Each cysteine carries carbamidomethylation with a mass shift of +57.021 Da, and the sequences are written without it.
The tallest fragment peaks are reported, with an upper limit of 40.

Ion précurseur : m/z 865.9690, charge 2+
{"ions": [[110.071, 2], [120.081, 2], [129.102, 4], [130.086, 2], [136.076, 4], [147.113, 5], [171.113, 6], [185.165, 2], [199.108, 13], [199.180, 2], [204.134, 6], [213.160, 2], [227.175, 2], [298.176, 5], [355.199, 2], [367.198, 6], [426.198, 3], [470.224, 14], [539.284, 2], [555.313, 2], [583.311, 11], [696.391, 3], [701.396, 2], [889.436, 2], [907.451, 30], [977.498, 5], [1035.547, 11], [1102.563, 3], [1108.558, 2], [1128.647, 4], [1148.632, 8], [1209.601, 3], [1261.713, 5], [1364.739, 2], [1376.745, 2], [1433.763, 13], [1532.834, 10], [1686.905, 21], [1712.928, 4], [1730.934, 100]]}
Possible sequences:
  [Delta:H(2)C(2)]-TAVGDLLKPLNSEYGK (confidence 85%)
Monoisotopic mass: 1729.9251 Da
Error: -0.9 ppm
Bonds covered: 10 of 15
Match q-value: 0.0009
Order taken from the database: T1-A2, P9-E13
Identified fragments: y_1-18 at 129.10, y_1-17 at 130.09, immonium Y at 136.08, y_1 at 147.11, a_2 at 171.11, b_2 at 199.11, int LL-28 at 199.18, y_2 at 204.13, int LL at 227.18, b_3 at 298.18, b_4 at 355.20, y_3 at 367.20, b_5 at 470.22, a_6 at 555.31, b_6 at 583.31, b_7 at 696.39, y_8-18 at 889.44, y_8 at 907.45, y_9 at 1035.55, y_10 at 1148.63, y_11 at 1261.71, b_13 at 1364.74, y_12 at 1376.75, y_13 at 1433.76, y_14 at 1532.83, prec at 1730.93

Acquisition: The sample under study is from Nicotiana benthamiana. Sample details: material: leaf nuclear fractions and isolated Cajal bodies; extract: fluorescence-activated sorted nuclei and particles, crosslink reversed; method: label-free, Orbitrap Exploris 480, top20 HCD; pooled peak list. The protease used was trypsin. The software merged each recognised isotope cluster into one peak at charge 1.